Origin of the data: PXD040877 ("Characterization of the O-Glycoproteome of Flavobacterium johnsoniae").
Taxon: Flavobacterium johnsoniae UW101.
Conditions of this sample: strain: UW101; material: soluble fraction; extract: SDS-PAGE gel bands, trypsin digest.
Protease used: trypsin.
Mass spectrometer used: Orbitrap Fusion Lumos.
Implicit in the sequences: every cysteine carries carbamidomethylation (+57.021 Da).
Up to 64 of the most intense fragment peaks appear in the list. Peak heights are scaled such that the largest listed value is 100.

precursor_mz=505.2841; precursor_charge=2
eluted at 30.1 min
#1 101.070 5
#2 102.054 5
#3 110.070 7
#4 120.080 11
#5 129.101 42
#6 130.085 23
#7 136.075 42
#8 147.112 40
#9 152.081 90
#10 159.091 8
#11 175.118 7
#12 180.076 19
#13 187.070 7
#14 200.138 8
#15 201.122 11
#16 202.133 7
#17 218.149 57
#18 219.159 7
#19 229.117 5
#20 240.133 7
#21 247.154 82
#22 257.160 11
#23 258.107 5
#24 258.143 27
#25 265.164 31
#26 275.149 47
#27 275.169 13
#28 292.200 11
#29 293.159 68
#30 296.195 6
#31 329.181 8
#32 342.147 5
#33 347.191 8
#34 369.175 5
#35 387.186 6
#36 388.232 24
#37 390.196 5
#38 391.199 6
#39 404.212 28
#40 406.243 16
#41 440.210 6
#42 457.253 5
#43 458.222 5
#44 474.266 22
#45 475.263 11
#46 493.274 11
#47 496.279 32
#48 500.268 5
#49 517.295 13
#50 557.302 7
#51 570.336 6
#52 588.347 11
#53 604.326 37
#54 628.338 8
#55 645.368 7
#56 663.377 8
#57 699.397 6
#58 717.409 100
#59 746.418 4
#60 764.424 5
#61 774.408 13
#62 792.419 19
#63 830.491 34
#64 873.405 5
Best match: [+42.0106]-HLISIGEAK
Estimated probability: 90%
Alternatives: none found
PTMs: acetylation on the N-terminus
Formula: C45H76N12O14
Precursor error: -6.7 ppm
Source protein: Heat shock protein Hsp90 (Fjoh_0260, A5FND0)
Protein positions: 45-53
Measured neutral mass: 1008.554 Da
Order not fixed by the main ion series: none
Peak annotations:
147.11	y1
218.15	y2
347.19	y3
404.21	y4
517.30	y5
604.33	y6
717.41	y7
830.49	y8
180.08	b1
293.16	b2
406.24	b3
493.27	b4
663.38	b6
792.42	b7
129.10	y1-H2O
130.09	y1-NH3
200.14	y2-H2O
201.12	y2-NH3
329.18	y3-H2O
387.19	y4-NH3
500.27	y5-NH3
699.40	y7-H2O
275.15	b2-H2O
388.23	b3-H2O
475.26	b4-H2O
588.35	b5-H2O
645.37	b6-H2O
774.41	b7-H2O
152.08	a1
265.16	a2
764.42	a7
496.28	precursor-H2O^2
187.07	internal-GE
240.13	internal-SIG-H2O
258.11	internal-GEA
258.14	internal-SIG
102.05	Imm-E
110.07	Imm-H